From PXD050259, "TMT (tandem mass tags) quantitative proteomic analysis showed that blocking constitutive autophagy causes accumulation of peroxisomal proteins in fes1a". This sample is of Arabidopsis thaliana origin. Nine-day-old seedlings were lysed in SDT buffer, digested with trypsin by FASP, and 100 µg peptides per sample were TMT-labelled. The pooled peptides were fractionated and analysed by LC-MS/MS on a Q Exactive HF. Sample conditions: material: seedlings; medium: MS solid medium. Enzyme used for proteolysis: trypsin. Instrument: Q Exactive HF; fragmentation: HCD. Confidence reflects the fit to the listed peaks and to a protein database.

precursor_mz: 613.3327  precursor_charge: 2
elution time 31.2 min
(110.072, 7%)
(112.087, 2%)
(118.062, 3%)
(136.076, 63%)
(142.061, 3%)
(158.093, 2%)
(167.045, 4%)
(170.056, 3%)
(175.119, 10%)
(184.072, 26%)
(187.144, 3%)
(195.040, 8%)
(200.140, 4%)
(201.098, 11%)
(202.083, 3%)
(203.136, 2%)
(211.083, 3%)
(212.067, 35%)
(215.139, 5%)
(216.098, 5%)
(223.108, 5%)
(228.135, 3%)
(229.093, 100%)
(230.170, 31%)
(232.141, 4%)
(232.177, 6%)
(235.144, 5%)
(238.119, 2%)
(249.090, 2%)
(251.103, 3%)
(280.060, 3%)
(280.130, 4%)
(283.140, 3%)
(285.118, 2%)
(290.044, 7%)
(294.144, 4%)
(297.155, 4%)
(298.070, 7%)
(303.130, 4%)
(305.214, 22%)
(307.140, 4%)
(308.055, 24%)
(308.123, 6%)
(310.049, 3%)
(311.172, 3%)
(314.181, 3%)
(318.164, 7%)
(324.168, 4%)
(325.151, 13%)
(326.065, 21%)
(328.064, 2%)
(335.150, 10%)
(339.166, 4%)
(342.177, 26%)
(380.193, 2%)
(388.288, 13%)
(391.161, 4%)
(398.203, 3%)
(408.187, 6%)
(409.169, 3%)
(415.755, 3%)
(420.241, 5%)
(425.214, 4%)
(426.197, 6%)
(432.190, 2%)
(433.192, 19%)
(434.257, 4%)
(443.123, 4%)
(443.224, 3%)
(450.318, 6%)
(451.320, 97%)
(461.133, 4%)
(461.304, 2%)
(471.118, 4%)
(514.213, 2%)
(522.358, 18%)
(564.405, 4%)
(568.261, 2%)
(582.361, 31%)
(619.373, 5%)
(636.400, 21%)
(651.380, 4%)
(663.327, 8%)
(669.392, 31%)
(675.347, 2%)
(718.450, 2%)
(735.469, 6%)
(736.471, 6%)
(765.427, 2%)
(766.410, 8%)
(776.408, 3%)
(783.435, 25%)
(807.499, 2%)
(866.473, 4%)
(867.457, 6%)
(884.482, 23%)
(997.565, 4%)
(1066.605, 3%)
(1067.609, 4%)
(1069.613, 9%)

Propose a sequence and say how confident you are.
NNLTNSMK(tmtpro) - 99%

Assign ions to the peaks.
229.093 (b2); 451.320 (y1); 212.067 (b2-17); 582.361 (y2); 669.392 (y3); 184.072 (internal-NS-18); 342.177 (b3); 783.435 (y4); 884.482 (y5); 305.214 (tag ion); 325.151 (b3-17); 201.098 (a2); 766.410 (y4-17); 867.457 (y5-17); 426.197 (b4-17); 216.098 (internal-TN); 215.139 (internal-LT); 997.565 (y6); 200.140 (internal-NL-28); 303.130 (internal-TNS); 324.168 (b3-18); 651.380 (y3-18); 866.473 (y5-18); 425.214 (b4-18); 211.083 (b2-18); 202.083 (internal-NS); 443.224 (b4); 314.181 (a3); 187.144 (internal-LT-28); 228.135 (internal-NL); 285.118 (internal-TNS-18); 765.427 (y4-18)

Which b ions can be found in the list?
b2, b3 and b4.

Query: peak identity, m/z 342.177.
What appears at m/z 342.177 is b3, namely the first 3 residues (NNL), charge 1+.

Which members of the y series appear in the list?
y1, y2, y3, y4, y5 and y6.

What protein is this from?
Dihydrolipoyl dehydrogenase 1, chloroplastic (LPD1, A8MS68), residues 181 to 188 (shared; other genes: 6).